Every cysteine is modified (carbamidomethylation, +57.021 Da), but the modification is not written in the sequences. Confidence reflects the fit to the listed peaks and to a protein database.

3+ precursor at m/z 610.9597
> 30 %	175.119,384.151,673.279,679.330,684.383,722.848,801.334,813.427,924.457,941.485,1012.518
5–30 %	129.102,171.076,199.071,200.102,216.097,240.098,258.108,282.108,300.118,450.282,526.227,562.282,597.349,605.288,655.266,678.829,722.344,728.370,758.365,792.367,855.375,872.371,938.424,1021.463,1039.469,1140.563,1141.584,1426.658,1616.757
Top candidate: QSTASSEQAQESFFKR [near certain]
Precursor mass error: +1.6 ppm
Organism: Sordaria macrospora
Peptide ends: one end was not made by the enzyme
Matched peaks: y1+ 175.119 | y3+ 450.282 | y4+ 597.349 | y5+ 684.383 | y6+ 813.427 | y7+ 941.485 | y8+ 1012.518 | y11++ 678.829 | y12++ 722.344 | b2+ 216.097 | y7-NH3+ 924.457 | y9-NH3++ 562.282 | y12-NH3+ 1426.658 | b2-NH3+ 199.071 | b3-NH3+ 300.118 | b7-H2O+ 673.279 | b8-H2O+ 801.334 | b9-H2O+ 872.371 | precursor-NH3+++ 605.288 | int(QA) 200.102 | int(EQ-H2O) 240.098 | int(EQ) 258.108

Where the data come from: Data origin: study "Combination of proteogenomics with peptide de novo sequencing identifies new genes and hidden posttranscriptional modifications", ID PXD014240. The sample is from Sordaria macrospora. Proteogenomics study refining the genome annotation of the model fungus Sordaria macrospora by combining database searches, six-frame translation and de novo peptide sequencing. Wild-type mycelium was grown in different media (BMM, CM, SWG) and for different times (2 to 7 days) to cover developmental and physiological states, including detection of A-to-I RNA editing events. Sample conditions: strain: R19027 (wild type); genotype: wild type; genome: PRJNA391581; material: mycelium; time: 7 days; medium: BMM liquid medium; method: trypsin digestion, pH 8. The peptides result from digestion with trypsin.